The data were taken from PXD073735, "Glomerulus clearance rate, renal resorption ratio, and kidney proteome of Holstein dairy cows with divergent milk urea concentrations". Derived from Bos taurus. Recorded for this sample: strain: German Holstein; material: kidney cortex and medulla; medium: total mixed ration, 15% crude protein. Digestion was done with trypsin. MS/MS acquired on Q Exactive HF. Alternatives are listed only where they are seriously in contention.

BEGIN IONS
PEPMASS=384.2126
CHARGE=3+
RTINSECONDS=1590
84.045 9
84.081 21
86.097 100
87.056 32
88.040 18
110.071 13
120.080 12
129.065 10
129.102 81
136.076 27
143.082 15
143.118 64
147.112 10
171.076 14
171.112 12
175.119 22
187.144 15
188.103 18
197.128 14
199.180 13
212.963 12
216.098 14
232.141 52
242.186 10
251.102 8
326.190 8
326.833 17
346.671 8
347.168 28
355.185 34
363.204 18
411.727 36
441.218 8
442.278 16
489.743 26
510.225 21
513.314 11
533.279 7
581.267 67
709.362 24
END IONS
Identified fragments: y1 +R 175.119, y2 +G 232.141, y3 +D 347.168, y4 +Y 510.225, y5 +A 581.267, y6 +K 709.362, y6 2+ 355.185, y7 2+ +L 411.727, b2 +NT 216.098, y6-NH3 2+ 346.671, a1 87.056, a2 188.103, internal-LK 242.186, internal-KAY 363.204, K-NH3 immonium 84.081, L/I immonium 86.097, D immonium 88.040, Y immonium 136.076
Peptide candidates: {"NTILKAYDGR": 0.99}
Molecular formula: C50H83N15O16 | Error: +1.5 ppm | Share of listed intensity explained: 58% | Bond coverage: 8 of 9 | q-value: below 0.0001 | Neutral mass: 1149.616 Da | Residues the ladder does not order: N1-T2